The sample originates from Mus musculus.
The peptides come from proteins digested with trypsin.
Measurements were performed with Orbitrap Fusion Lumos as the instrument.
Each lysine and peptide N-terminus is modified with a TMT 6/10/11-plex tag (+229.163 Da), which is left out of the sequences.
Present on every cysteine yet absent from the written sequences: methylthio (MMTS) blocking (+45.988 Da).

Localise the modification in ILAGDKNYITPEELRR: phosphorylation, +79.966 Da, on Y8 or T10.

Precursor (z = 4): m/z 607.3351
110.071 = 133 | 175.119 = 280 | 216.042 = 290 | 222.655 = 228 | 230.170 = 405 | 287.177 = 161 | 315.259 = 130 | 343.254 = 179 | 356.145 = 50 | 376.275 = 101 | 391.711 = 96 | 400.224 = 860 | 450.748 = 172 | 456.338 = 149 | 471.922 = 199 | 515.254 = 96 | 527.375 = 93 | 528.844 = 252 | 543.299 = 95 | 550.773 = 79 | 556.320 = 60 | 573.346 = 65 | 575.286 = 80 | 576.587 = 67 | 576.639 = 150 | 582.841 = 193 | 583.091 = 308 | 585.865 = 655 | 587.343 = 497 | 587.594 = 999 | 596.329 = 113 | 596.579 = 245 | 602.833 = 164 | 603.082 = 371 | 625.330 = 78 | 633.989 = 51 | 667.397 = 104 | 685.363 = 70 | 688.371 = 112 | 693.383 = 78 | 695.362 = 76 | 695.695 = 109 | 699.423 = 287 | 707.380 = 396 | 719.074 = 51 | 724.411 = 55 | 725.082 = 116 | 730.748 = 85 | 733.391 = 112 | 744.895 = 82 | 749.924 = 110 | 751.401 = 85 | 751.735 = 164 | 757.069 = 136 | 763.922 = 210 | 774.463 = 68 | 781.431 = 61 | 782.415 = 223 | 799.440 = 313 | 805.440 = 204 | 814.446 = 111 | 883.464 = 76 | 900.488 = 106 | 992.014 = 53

The modification sits at Y8, so the peptide is ILAGDKNY(ph)ITPEELRR. Fits Y8, not T10: y7++ at 450.748, b8++ at 707.380 and b9++ at 763.922.

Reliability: confident, 99%
Labelled peaks:
175.119 y1+
222.655 y3++
573.346 y4+
287.177 y4++
799.440 y6+
400.224 y6++
900.488 y7+
450.748 y7++
576.639 y11+++
633.989 y13+++
695.362 y15+++
343.254 b1+
456.338 b2+
527.375 b3+
699.423 b5+
528.844 b6++
585.865 b7++
707.380 b8++
763.922 b9++
814.446 b10++
992.014 b13++
751.401 b15+++
556.320 y4-NH3+
685.363 y5-NH3+
781.431 y6-H2O+
782.415 y6-NH3+
391.711 y6-NH3++
883.464 y7-NH3+
805.440 b10-H2O++
315.259 a1+
582.841 prec-H3PO4++++
602.833 prec-H2O++++
603.082 prec-NH3++++
356.145 internal PEE
625.330 internal PEELR
216.042 imm. Y(ph)
230.170 cleaved tag
583.091 prec-H3PO4++++ M+1
695.695 y15+++ M+1
751.735 b15+++ M+1